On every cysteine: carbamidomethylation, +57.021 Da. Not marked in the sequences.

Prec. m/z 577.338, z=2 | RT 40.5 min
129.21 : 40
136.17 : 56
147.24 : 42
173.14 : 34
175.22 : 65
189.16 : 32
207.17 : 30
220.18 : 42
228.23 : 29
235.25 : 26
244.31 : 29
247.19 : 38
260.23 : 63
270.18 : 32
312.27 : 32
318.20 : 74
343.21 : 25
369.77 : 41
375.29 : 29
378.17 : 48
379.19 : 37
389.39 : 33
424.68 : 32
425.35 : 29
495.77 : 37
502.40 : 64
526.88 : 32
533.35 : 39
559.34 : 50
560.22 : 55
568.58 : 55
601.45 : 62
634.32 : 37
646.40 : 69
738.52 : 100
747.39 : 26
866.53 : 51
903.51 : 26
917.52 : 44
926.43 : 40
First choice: TSVQHVILTR - confident, 99%
Modified residues: none
Formula: C50H88N16O15
Calculated monoisotopic mass: 1152.6615 Da
Neutral mass: 1152.661 Da
Residues whose order the peaks leave open: L8-T9
Peak identities:
129.21 : 40 = none
136.17 : 56 = none
147.24 : 42 = none
173.14 : 34 = none
175.22 : 65 = y1
189.16 : 32 = b2
207.17 : 30 = none
220.18 : 42 = none
228.23 : 29 = none
235.25 : 26 = none
244.31 : 29 = none
247.19 : 38 = none
260.23 : 63 = a3
270.18 : 32 = b3-H2O
312.27 : 32 = none
318.20 : 74 = none
343.21 : 25 = none
369.77 : 41 = y6++
375.29 : 29 = none
378.17 : 48 = none
379.19 : 37 = none
389.39 : 33 = y3
424.68 : 32 = none
425.35 : 29 = none
495.77 : 37 = none
502.40 : 64 = y4
526.88 : 32 = y9++
533.35 : 39 = none
559.34 : 50 = none
560.22 : 55 = none
568.58 : 55 = precursor-H2O++
601.45 : 62 = y5
634.32 : 37 = none
646.40 : 69 = none
738.52 : 100 = y6
747.39 : 26 = b7-H2O
866.53 : 51 = y7
903.51 : 26 = none
917.52 : 44 = none
926.43 : 40 = none

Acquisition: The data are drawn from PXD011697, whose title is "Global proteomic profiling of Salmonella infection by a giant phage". Sample species: Salmonella phage SPN3US. The sample: material: cells; medium: M9CA medium with glucose. Digested with trypsin. Data acquired on Orbitrap Fusion Lumos. Fragment tolerance: 0.5 m/z.